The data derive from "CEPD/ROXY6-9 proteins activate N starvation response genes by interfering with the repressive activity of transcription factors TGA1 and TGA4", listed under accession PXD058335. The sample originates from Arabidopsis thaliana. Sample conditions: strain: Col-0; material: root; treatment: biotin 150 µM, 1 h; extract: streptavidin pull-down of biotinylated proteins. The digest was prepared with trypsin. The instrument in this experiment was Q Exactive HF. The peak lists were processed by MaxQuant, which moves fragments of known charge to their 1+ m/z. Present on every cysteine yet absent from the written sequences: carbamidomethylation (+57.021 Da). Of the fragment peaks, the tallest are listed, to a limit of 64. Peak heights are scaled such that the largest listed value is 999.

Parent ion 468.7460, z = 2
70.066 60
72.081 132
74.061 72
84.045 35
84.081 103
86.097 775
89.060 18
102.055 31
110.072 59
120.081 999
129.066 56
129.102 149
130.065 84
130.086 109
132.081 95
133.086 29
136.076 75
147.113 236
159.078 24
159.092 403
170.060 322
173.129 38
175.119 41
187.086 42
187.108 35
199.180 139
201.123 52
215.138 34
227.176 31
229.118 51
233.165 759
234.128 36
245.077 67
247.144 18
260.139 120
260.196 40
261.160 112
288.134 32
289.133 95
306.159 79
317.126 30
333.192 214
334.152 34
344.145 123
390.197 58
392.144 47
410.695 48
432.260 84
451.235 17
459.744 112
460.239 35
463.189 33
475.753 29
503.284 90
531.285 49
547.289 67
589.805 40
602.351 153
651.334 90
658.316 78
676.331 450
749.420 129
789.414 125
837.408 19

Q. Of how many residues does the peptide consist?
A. The peptide is 7 residues long.

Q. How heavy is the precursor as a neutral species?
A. A neutral mass of 935.477 Da follows from (m/z − 1.00728) × 2.

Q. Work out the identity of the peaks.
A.
147.113	y1
333.192	y2
432.260	y3
547.289	y4
676.331	y5
789.414	y6
261.160	b2
129.102	y1-18
130.086	y1-17
658.316	y5-18
233.165	a2
459.744	prec-18^2
245.077	internal ED
344.145	internal EDV
72.081	Imm-V
84.045	Imm-E-18
84.081	Imm-K-17
86.097	Imm-L/I
102.055	Imm-E
120.081	Imm-F
159.092	Imm-W

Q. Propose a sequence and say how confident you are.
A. FIEDVWK
Assignment confidence: very high, 99%

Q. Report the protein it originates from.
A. UDP-glycosyltransferase 74C1 (UGT74C1, Q9SKC1), residues 384 to 390; the same sequence is also encoded elsewhere (other genes: 6).

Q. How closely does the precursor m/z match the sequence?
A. Calculated m/z: 468.7449; error: +2.3 ppm.

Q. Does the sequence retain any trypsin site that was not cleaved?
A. Missed cleavages: none.

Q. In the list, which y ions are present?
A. y1, y2, y3, y4, y5 and y6.